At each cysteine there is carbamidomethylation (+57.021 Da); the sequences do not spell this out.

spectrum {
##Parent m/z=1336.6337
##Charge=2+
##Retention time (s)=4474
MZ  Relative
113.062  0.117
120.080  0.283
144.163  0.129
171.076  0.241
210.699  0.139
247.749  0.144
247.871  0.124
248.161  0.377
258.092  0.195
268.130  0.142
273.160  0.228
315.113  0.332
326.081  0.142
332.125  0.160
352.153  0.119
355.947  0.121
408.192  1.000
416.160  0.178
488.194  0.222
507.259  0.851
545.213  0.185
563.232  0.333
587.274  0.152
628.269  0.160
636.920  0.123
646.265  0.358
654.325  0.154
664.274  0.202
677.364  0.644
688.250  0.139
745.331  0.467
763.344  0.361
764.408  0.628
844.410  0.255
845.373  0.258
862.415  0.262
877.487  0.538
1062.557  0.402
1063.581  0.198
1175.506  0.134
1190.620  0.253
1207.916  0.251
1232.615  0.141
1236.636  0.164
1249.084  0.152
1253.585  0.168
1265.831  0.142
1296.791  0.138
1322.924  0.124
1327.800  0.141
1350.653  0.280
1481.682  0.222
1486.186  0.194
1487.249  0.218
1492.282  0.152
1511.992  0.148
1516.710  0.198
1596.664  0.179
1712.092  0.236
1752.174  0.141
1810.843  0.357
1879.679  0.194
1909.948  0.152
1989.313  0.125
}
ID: TGPCFTVVSNQMCQGQLSGIVCTK, probability 90%
PTMs: only the fixed ones | Formula: C110H182N32O37S4 | Theoretical neutral mass: 2671.2226 Da | Mass error: +11.3 ppm | Intensity explained: 58% | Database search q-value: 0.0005 | From protein: Fibrillin-1 (Fbn1, Q61554) | Residues: 183-206 | Taxon: Mus musculus | Neutral mass: 2671.253 Da
Fragment ions: 248.161 (y2 +TK), 408.192 (y3 +C), 507.259 (y4 +V), 677.364 (y6 +GI), 764.408 (y7 +S), 877.487 (y8 +L), 1062.557 (y10 +GQ), 1190.620 (y11 +Q), 1350.653 (y12 +C), 1481.682 (y13 +M), 1810.843 (y16 +SNQ), 416.160 (b4), 563.232 (b5 +F), 664.274 (b6 +T), 763.344 (b7 +V), 862.415 (b8 +V), 1249.084 (y22-17^2), 545.213 (b5-18), 646.265 (b6-18), 745.331 (b7-18), 844.410 (b8-18), 258.092 (int. PC), 315.113 (int. GPC), 120.080 (Imm-F)

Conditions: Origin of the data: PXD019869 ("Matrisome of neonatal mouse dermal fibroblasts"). The sample is from Mus musculus. The sample: material: extracellular matrix deposited by neonatal dermal fibroblasts; genotype: wild type; extract: decellularized matrix, urea solubilized, deglycosylated, Lys-C/trypsin digest. The peptides come from proteins digested with trypsin. Mass spectrometer: LTQ Orbitrap Velos.